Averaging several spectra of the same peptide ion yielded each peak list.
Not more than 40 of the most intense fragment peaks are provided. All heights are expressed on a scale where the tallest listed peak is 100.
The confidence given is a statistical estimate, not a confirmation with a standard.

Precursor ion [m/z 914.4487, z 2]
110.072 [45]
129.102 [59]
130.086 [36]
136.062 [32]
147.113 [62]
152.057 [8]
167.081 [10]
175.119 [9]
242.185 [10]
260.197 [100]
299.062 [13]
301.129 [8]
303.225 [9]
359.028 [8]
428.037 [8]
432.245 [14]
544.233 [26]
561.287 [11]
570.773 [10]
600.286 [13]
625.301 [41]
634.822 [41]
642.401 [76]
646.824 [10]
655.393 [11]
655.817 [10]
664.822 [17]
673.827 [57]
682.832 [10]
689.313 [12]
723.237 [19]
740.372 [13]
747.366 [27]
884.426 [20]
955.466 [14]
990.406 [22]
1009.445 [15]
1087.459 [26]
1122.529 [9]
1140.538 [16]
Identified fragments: 260.197 (y2), 147.113 (y1), 129.102 (y1-H2O), 110.072 (immonium H), 634.822 (y11 2+), 625.301 (b10-H2O 2+), 130.086 (y1-NH3), 747.366 (y6), 884.426 (y7), 1140.538 (y10), 955.466 (y8), 432.245 (y4), 561.287 (y5), 242.185 (y2-H2O), 570.773 (y10 2+), 1122.529 (y10-H2O)
ID: TIH(ph)KKGQAHWEGDIK
Certainty: firm, 99%
Molecular formula: C78H123N24O25P; Calculated mass: 1826.8829 Da; Protein match: Peroxiredoxin OsmC (osmC, P0C0L2); Residues whose order the peaks leave open: T1-K4, G6-Q7, G12-D13

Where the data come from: Sample organism: Escherichia coli. Fragmentation type: HCD.